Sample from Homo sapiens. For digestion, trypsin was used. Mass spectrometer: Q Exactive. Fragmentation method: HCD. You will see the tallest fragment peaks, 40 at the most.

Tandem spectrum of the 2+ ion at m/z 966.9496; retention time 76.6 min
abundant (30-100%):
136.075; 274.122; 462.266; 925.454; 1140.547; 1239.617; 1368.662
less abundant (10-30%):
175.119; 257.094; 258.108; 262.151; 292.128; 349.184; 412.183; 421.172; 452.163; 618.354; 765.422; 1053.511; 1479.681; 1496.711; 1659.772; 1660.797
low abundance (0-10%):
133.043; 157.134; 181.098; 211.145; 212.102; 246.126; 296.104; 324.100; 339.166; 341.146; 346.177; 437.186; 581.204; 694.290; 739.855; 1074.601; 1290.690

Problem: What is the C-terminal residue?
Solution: That is arginine (R).

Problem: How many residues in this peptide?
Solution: 16 amino acid residues.

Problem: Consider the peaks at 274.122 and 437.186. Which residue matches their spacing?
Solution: The spacing of 163.064 matches tyrosine (Y), whose residue mass is 163.063.

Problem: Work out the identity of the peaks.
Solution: immonium C(cam) = 133.04, immonium Y = 136.08, y1+ = 175.12, a2+ = 246.13, int QE = 258.11, y2+ = 262.15, b2+ = 274.12, int YQ = 292.13, int C(cam)Y-CO = 296.10, int C(cam)Y = 324.10, y3+ = 349.18, int YQE = 421.17, b3+ = 437.19, int C(cam)YQ = 452.16, y4+ = 462.27, int C(cam)YQE = 581.20, y6+ = 618.35, b5+ = 694.29, y13-H2O++ = 739.86, y7+ = 765.42, y8+ = 925.45, y9+ = 1053.51, y10+ = 1140.55, y11+ = 1239.62, y12+ = 1368.66, y13-NH3+ = 1479.68, y13+ = 1496.71, y14+ = 1659.77

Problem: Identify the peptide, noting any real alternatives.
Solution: IC(cam)YQEVSQC(cam)FGVLSSR
Confidence in the match: 99%
Runners-up: nothing close